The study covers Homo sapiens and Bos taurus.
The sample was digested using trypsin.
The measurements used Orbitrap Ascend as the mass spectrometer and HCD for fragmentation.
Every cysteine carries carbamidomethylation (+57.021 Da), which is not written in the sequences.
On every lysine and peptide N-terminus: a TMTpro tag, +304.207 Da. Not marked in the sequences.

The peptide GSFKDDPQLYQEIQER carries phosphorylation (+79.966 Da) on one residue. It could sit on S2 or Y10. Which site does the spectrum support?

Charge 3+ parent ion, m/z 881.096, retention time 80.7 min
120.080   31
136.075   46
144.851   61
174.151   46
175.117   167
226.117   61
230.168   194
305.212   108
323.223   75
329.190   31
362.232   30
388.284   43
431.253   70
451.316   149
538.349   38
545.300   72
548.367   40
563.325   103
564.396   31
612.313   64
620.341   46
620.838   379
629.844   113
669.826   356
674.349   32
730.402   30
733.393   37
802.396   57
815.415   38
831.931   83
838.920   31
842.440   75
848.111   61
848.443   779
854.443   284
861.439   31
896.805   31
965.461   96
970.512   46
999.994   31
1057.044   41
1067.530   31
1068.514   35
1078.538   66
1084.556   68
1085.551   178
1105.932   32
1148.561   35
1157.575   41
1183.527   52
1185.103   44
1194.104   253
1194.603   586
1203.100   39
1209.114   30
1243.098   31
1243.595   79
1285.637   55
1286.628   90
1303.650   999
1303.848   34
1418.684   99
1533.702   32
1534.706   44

b6^2 at 669.826, y10 at 1303.650 and y11 at 1418.684 will fit S2 but will not fit Y10. The site is S2, that is, GS(ph)FKDDPQLYQEIQER.

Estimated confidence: 0.99
Marked peaks: 120.080 [imm. F] | 136.075 [imm. Y] | 175.117 [y1] | 226.117 [internal-PQ] | 305.212 [whole tag] | 362.232 [b1] | 431.253 [b2-H3PO4] | 545.300 [y4] | 563.325 [b5-H3PO4^2] | 612.313 [b5^2] | 620.838 [b6-H3PO4^2] | 669.826 [b6^2] | 733.393 [b8-H3PO4^2] | 802.396 [y6] | 838.920 [b9^2] | 848.443 [precursor-H3PO4^3] | 965.461 [y7] | 1057.044 [y14^2] | 1078.538 [y8] | 1185.103 [b15-H3PO4^2] | 1285.637 [y10-H2O] | 1286.628 [y10-NH3] | 1303.650 [y10] | 1418.684 [y11] | 1533.702 [y12] | 1534.706 [y12 isotope]